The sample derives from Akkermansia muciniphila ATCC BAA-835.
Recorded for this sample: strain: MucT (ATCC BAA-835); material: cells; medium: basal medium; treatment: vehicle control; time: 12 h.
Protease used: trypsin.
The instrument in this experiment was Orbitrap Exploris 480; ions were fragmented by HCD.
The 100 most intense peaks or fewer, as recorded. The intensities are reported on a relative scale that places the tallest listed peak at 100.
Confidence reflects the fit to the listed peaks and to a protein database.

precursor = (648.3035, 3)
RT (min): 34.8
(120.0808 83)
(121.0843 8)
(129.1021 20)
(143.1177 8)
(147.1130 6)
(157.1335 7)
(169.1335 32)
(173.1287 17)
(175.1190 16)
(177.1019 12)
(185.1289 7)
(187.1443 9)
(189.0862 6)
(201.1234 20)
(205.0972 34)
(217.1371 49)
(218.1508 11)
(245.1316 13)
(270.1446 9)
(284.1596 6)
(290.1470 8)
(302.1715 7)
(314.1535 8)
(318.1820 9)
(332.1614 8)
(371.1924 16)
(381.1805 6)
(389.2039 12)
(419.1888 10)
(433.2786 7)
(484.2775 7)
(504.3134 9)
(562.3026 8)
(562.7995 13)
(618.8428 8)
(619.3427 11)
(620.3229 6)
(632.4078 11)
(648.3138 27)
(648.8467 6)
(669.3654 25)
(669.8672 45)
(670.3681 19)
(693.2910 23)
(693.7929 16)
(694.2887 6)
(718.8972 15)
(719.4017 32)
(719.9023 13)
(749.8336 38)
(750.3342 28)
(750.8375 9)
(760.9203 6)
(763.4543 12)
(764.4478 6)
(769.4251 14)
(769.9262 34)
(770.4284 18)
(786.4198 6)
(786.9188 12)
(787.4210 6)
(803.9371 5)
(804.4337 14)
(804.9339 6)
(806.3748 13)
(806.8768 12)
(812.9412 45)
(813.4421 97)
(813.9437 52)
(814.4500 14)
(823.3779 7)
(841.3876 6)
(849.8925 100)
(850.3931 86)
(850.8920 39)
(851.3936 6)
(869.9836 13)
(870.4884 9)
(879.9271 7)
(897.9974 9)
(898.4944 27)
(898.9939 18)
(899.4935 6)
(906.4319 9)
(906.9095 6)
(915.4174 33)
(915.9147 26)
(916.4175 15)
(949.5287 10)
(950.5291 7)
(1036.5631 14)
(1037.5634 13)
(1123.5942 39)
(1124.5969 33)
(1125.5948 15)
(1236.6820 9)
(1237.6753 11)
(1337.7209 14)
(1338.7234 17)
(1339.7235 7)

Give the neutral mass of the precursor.
1941.889 Da, obtained as 3 × (m/z − 1.00728).

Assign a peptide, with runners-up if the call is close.
IMSILTNYMDRADEDR - very strong, 99%

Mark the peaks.
175.12 y1+
290.15 y2+
419.19 y3+
381.18 y6++
693.29 y11++
749.83 y12++
806.37 y13++
849.89 y14++
915.42 y15++
245.13 b2+
332.16 b3+
314.15 b3-H2O+
217.14 a2+
693.79 y11++ iso1
694.29 y11++ iso2
750.33 y12++ iso1
750.84 y12++ iso2
806.88 y13++ iso1
850.39 y14++ iso1
850.89 y14++ iso2
851.39 y14++ iso3
915.91 y15++ iso1
916.42 y15++ iso2
Likely also present: FGISTVTISSWMKASKAK/3 at m/z 648.02, with y1+ 147.11, b2+ 205.10, y2+ 218.15, b3+ 318.18, y4+ 433.28, y5+ 504.31, y6+ 632.41, y7+ 763.45, y8+ 949.53, y9+ 1036.56, y10+ 1123.59, y11+ 1236.68, y12+ 1337.72